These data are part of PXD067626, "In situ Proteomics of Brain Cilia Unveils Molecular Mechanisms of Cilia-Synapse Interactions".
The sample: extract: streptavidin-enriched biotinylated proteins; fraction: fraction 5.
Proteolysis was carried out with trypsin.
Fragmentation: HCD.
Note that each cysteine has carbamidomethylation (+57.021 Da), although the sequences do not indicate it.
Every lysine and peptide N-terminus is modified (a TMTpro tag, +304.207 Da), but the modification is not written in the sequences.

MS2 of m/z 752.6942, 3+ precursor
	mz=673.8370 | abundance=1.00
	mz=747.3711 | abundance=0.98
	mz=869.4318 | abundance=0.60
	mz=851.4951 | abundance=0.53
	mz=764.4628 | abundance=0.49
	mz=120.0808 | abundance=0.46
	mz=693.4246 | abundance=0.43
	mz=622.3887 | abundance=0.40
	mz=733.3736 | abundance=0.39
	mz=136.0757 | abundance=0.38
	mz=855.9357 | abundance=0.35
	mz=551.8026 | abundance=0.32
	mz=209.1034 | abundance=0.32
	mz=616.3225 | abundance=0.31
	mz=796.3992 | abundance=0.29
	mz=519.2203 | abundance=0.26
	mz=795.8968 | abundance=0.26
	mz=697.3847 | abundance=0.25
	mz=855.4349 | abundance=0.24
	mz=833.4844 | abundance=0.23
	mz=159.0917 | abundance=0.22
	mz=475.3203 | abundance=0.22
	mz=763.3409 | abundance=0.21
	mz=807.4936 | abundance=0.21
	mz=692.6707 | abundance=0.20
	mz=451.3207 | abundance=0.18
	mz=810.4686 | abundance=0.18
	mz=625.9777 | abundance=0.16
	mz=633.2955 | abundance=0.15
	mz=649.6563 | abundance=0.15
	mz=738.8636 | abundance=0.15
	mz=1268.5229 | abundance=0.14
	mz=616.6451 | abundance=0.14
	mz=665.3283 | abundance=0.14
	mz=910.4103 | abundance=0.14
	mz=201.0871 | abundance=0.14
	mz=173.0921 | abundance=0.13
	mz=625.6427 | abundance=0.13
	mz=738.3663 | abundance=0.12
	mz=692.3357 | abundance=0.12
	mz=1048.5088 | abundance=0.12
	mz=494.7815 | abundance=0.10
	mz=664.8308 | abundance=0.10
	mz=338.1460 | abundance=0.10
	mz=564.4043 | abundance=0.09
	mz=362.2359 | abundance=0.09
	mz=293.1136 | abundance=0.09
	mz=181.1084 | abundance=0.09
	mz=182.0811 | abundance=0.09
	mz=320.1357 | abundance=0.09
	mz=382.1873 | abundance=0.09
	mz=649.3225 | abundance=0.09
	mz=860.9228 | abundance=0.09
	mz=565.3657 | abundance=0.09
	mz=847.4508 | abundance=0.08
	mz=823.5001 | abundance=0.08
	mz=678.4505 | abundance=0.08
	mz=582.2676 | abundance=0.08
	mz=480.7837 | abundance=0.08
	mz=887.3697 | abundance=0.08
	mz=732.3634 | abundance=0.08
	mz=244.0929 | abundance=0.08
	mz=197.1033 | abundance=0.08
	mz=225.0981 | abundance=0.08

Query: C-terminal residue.
Tyrosine (Y)

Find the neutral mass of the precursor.
The neutral mass is 2255.061 Da, from (m/z − 1.00728) × 3.

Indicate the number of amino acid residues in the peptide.
It has 17 residues.

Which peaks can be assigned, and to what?
y1 +Y (182.0811), y4 +HAE (519.2203), y6 +PF (763.3409), y7 +F (910.4103), y10 +NED (1268.5229), b1 +G (362.2359), b2 +L (475.3203), b3 +F (622.3887), b4 +A (693.4246), b5 +A (764.4628), b6 +S (851.4951), b7++ +H (494.7815), b8++ +N (551.8026), b9++ +E (616.3225), b10++ +D (673.8370), b11++ +F (747.3711), b12++ +P (795.8968), b13++ +F (869.4318), y2-H2O (293.1136), b6-H2O (833.4844), b10-H2O++ (664.8308), b10-NH3++ (665.3283), b11-H2O++ (738.3663), b11-NH3++ (738.8636), b13-NH3++ (860.9228), a6 (823.5001), AE-CO internal (173.0921), HA-CO internal (181.1084), SH-CO internal (197.1033), AE internal (201.0871), HA internal (209.1034), SH internal (225.0981), NE internal (244.0929), HAE-H2O internal (320.1357), HAE internal (338.1460), PFH internal (382.1873), PFHAE internal (582.2676), immonium F (120.0808), immonium Y (136.0757), b12++ 13C (796.3992)

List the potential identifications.
GLFAASHNEDFPFHAEY
Match probability: 99%
Competing matches: none close